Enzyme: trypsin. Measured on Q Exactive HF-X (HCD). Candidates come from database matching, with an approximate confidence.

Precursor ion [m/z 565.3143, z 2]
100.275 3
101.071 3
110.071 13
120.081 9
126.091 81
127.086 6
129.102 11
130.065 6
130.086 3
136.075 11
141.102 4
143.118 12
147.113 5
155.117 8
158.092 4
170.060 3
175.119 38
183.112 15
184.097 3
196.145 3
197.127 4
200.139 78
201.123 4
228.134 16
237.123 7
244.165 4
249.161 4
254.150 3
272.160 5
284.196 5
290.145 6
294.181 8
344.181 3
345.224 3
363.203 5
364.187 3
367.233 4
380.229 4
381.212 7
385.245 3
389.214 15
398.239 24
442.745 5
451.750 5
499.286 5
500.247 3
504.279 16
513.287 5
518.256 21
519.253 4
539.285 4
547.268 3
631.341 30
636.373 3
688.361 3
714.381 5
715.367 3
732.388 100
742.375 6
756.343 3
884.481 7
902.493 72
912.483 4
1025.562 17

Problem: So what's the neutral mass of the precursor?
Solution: The expression (m/z − 1.00728) × 2 evaluates to 1128.614 Da.

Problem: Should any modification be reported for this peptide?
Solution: Yes. The peptide carries the following: acetylation on K3.

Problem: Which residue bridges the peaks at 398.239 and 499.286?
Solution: That is a gap of 101.047, so it matches threonine (T) (residue mass 101.048).

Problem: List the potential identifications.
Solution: {"NLK[Acetyl]TLEVDR": "99%"}

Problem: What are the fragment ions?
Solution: 126.09 imm. K(ac)-NH3; 143.12 imm. K(ac); 158.09 y(1)-NH3; 175.12 y(1); 200.14 a(2); 228.13 b(2); 244.17 internal K[Acetyl]T-CO; 254.15 internal K[Acetyl]T-H2O; 272.16 internal K[Acetyl]T; 284.20 internal LK[Acetyl]; 290.15 y(2); 344.18 internal TLE; 367.23 internal LK[Acetyl]T-H2O; 380.23 b(3)-H2O; 381.21 b(3)-NH3; 385.25 internal LK[Acetyl]T; 389.21 y(3); 398.24 b(3); 442.75 y(7)-H2O++; 451.75 y(7)++; 499.29 b(4); 500.25 y(4)-H2O; 518.26 y(4); 631.34 y(5); 714.38 y(6)-H2O; 715.37 y(6)-NH3; 732.39 y(6); 884.48 y(7)-H2O; 902.49 y(7)